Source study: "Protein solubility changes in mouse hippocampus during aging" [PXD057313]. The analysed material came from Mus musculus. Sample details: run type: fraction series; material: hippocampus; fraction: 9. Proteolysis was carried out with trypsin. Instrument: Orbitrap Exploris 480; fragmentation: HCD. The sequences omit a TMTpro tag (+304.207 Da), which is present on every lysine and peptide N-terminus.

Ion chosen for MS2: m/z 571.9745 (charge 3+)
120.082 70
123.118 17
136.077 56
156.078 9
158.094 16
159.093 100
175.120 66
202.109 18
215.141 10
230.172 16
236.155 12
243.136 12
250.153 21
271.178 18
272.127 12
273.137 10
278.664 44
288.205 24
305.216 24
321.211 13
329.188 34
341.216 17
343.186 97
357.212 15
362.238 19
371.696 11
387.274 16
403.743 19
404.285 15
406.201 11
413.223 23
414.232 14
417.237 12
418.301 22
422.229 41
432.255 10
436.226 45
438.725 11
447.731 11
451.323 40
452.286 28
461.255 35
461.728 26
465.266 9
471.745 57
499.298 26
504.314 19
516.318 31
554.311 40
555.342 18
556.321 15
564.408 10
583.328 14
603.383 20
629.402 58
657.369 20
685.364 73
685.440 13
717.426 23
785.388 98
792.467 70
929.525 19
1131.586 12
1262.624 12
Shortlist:
#1 FMSDHYLEVLR | almost certain
PTMs: only the fixed ones; Error: +7.9 ppm; Bond coverage: 9 of 10; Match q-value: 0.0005; Protein: Kelch repeat and BTB domain-containing protein 11 (Kbtbd11, Q8BNW9); Position in protein: 264-274; Precursor neutral mass: 1712.902 Da; Order taken from the database: S3-D4
Fragment annotation: 120.082 is imm F, 136.077 is imm Y, 158.094 is y1-NH3, 175.120 is y1, 271.178 is y2-NH3, 288.205 is y2, 305.216 is whole tag, 387.274 is y3, 406.201 is YLE internal, 452.286 is b1, 461.728 is b5++, 465.266 is y7++, 516.318 is y4, 583.328 is b2, 629.402 is y5, 785.388 is b4, 792.467 is y6, 929.525 is y7, 1131.586 is y9, 1262.624 is y10